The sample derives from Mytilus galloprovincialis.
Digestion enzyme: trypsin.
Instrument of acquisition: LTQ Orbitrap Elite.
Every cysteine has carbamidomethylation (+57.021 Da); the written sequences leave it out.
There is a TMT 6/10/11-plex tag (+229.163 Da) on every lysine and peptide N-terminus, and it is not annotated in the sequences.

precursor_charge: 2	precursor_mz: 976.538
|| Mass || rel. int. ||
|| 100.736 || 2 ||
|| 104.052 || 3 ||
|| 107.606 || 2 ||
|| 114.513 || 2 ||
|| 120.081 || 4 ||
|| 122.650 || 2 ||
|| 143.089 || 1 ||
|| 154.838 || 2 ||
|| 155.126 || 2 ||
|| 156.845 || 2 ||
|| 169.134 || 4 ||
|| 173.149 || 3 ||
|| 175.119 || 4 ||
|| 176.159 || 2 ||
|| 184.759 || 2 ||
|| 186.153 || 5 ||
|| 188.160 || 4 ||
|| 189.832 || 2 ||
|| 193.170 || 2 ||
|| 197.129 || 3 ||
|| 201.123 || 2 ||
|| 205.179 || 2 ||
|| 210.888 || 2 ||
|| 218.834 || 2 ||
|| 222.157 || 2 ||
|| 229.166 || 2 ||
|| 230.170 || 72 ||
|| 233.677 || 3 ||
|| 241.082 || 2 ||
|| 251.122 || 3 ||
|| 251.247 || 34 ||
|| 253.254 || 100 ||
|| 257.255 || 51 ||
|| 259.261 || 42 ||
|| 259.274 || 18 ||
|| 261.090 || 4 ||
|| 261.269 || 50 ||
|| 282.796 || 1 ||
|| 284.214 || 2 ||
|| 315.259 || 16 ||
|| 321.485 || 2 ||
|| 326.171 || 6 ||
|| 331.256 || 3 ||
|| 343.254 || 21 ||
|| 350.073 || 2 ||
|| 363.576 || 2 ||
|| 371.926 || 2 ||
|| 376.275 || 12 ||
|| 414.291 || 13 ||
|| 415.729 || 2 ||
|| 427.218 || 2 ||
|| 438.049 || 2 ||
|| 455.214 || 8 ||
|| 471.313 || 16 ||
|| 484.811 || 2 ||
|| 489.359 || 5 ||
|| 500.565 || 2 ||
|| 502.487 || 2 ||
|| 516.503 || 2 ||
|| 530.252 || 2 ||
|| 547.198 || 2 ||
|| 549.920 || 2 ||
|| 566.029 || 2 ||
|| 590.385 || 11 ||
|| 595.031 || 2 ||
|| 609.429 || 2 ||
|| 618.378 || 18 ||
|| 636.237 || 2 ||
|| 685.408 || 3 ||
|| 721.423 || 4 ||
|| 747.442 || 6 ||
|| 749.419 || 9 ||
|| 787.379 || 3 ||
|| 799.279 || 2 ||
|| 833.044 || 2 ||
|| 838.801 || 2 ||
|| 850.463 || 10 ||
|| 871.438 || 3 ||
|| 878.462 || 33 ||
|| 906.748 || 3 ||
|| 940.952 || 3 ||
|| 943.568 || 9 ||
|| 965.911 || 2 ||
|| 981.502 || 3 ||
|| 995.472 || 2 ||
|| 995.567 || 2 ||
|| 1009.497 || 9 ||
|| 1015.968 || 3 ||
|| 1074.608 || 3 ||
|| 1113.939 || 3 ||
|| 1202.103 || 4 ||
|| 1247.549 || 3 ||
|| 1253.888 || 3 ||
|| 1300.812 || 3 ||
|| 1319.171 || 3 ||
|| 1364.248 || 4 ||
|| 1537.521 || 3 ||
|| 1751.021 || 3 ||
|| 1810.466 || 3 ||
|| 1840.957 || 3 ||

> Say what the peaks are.
immonium M at 104.052, immonium F at 120.081, intact tag at 230.170, a1 at 315.259, int(PVE) at 326.171, b1 at 343.254, y1 at 376.275, b2 at 414.291, int(PVEE) at 455.214, b3 at 471.313, y2 at 489.359, a4 at 590.385, b4 at 618.378, a5 at 721.423, y4 at 747.442, b5 at 749.419, a6 at 850.463, b6 at 878.462, y6 at 943.568, a7 at 981.502, b7 at 1009.497, y7 at 1074.608

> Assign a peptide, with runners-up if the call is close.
{"LAGFMEMPVEELK": "near certain"}

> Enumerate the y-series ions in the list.
y1, y2, y4, y6 and y7.

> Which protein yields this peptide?
Eukaryotic translation initiation factor 3 subunit L (MGAL_10B042192, A0A8B6FQN1), residues 450 to 462.

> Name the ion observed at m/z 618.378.
The identity of the m/z 618.378 peak is b4: the first 4 residues (LAGF), charge 1+.